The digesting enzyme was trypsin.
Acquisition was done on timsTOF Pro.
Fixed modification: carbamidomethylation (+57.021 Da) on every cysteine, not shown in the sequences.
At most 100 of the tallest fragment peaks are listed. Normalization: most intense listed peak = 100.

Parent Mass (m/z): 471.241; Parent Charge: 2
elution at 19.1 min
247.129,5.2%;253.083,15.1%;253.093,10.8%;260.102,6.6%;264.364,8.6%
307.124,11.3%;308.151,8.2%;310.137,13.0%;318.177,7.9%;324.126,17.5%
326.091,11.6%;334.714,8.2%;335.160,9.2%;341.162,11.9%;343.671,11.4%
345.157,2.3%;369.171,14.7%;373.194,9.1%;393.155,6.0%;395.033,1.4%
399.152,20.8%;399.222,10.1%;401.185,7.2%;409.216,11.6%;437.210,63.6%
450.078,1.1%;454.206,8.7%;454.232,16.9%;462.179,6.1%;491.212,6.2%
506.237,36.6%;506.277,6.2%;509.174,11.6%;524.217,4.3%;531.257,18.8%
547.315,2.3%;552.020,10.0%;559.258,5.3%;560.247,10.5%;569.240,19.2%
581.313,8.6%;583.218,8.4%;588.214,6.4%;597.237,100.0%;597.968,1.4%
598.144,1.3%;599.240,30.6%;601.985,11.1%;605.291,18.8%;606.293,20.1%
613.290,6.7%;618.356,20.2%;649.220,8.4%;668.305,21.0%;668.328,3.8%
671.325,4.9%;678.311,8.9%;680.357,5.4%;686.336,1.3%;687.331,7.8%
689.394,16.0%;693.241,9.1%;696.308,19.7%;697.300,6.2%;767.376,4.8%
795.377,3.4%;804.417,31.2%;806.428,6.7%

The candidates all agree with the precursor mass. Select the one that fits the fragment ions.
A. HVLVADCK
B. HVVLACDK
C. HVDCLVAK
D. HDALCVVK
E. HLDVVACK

HDALCVVK, option D. Tally of matched b and y ions: 3 for A, 4 for B, 2 for C, 9 for D and 3 for E.

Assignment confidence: confident
Identified fragments: y5 = 618.36, y6 = 689.39, y7 = 804.42, b2 = 253.09, b3 = 324.13, b4 = 437.21, b5 = 597.24, b6 = 696.31, b7 = 795.38, a4 = 409.22, a5 = 569.24, a7 = 767.38, internal ALC = 345.16